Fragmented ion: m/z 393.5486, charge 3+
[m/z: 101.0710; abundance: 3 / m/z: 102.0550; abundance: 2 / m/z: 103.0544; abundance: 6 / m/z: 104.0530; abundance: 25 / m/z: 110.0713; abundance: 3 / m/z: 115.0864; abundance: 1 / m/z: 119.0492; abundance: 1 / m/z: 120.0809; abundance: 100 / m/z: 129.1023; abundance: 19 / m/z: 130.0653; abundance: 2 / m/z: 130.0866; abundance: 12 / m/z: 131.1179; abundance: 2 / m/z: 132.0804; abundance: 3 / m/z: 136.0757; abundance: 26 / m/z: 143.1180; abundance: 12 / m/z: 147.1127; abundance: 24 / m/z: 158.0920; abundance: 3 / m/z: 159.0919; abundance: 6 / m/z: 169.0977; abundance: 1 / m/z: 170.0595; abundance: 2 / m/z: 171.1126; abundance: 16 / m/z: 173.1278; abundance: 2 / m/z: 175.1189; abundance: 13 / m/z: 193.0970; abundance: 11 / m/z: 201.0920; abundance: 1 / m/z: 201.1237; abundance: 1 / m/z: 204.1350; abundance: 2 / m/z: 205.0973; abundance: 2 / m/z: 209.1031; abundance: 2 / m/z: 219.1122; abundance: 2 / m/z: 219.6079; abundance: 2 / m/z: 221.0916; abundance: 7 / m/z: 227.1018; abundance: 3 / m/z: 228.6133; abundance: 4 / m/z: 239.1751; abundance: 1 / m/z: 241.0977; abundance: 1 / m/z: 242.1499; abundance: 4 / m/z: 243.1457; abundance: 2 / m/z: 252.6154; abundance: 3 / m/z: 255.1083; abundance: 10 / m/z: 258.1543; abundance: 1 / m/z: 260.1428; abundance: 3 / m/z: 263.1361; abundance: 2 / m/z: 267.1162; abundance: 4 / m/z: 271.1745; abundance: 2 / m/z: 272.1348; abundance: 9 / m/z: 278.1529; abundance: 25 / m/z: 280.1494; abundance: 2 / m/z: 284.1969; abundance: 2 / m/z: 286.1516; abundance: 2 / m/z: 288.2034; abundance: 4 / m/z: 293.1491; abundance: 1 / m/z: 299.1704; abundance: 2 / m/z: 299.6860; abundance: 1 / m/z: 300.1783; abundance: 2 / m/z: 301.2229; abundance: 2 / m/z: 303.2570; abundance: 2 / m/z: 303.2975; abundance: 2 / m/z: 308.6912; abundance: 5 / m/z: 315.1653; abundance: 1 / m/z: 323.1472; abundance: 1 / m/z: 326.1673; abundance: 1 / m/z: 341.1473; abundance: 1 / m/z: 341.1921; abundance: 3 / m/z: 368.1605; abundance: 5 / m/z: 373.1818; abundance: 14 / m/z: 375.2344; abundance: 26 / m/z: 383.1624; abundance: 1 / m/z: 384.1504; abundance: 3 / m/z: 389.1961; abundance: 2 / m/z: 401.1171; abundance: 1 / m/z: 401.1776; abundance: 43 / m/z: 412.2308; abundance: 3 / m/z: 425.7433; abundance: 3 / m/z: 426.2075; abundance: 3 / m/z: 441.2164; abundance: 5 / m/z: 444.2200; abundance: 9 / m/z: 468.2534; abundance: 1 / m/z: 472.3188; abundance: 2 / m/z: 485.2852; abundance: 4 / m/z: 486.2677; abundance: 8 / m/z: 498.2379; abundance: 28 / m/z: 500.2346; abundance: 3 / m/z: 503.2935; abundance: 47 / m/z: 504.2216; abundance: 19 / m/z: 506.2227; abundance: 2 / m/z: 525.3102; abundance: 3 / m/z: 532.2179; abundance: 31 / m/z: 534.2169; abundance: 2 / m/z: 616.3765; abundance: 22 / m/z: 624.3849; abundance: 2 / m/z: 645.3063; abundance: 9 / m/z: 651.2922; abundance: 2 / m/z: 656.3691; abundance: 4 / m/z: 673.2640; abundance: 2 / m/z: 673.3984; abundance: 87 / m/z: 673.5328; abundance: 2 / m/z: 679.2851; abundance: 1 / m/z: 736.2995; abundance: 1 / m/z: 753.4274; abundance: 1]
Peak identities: 147.1127: y1 +K, 204.1350: y2 +G, 341.1921: y3 +H, 412.2308: y4 +A, 525.3102: y5 +I, 624.3849: y6 +V, 753.4274: y7 +E, 425.7433: y8^2 +P, 426.2075: b4, 129.1023: y1-H2O, 130.0866: y1-NH3, 102.0550: immonium E, 110.0713: immonium H, 159.0919: immonium W
Top hit: WAAPEVIAHGK [0.90]
Matched intensity: 10% | Bond coverage: 8 of 10 | Taxon: Homo sapiens | Neutral mass: 1177.624 Da | Order not fixed by the main ion series: W1-A3
Apparently also in the isolation window: DREMFGYMK, 3+, precursor 392.84. Ions: 272.1348: b2, 278.1529: y2, 401.1776: b3, 441.2164: y3, 498.2379: y4, 532.2179: b4, 645.3063: y5, 679.2851: b5

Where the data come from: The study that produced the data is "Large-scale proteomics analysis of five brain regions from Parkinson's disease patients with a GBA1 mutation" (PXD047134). Derived from Homo sapiens. Recorded for this sample: material: brain tissue; clinical group: idiopathic Parkinson's disease. Peptides were produced with trypsin as the protease. Spectra were recorded on Q Exactive HF using HCD fragmentation.